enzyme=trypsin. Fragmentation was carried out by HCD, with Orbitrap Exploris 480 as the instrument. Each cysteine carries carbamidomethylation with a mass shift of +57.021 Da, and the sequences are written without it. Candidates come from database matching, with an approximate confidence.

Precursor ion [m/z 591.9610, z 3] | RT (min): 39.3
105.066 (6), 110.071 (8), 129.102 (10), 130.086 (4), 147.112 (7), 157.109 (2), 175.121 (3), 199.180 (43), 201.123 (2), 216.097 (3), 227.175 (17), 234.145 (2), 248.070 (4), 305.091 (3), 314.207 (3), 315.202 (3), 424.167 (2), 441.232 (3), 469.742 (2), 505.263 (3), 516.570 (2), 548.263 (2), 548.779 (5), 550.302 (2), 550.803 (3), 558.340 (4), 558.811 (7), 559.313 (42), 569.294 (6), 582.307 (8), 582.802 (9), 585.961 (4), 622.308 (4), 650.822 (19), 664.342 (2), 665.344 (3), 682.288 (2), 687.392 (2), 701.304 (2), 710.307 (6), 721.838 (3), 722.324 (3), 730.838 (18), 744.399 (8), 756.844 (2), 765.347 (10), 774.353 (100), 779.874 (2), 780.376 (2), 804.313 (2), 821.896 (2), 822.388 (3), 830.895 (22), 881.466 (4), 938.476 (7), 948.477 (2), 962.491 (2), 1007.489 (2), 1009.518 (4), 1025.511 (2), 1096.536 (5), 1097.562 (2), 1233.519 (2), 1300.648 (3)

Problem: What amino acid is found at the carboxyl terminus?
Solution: Lysine, i.e. K.

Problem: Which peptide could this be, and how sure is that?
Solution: ILSCGFSAGHGESRPAK - 99%

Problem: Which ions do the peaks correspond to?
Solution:
- 110.071: Imm-H
- 129.102: y1-H2O
- 130.086: y1-NH3
- 147.112: y1
- 199.180: a2
- 201.123: y2-NH3
- 216.097: int(SAG)
- 227.175: b2
- 248.070: int(SC)
- 305.091: int(SCG)
- 314.207: b3
- 315.202: y3
- 441.232: y8²⁺
- 469.742: y9²⁺
- 505.263: y10²⁺
- 516.570: y15³⁺
- 548.779: y11²⁺
- 558.340: y5
- 585.961: parent-H2O³⁺
- 622.308: y12²⁺
- 650.822: y13²⁺
- 722.324: y14-NH3²⁺
- 730.838: y14²⁺
- 744.399: y7
- 774.353: y15²⁺
- 821.896: y16-H2O²⁺
- 822.388: y16-NH3²⁺
- 830.895: y16²⁺
- 881.466: y8
- 938.476: y9
- 1009.518: y10
- 1096.536: y11
- 1300.648: y13